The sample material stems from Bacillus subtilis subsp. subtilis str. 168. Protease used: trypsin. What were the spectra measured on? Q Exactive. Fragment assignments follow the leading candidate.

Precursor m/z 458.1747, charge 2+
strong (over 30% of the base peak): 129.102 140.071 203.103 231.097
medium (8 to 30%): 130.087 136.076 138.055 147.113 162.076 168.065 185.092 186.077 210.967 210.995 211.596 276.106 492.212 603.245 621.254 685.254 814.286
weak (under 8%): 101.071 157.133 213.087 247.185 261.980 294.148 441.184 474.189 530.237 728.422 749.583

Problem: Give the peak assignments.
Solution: 147.113 y1; 294.148 y2; 441.184 y3; 685.254 y5; 231.097 b2; 129.102 y1-H2O; 130.087 y1-NH3; 492.212 y4-CH4SO; 621.254 y5-CH4SO; 213.087 b2-H2O; 203.103 a2

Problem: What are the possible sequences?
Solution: TEEDM(+15.99)M(+15.99)K (secure)

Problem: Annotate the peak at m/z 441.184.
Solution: The signal at m/z 441.184 is annotated y3: the last 3 residues (MMK), charge 1+.

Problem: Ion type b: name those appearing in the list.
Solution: b2.

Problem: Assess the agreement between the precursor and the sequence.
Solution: By calculation the m/z is 458.1753, which means an error of -1.4 ppm.

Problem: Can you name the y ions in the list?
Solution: y1, y2, y3 and y5.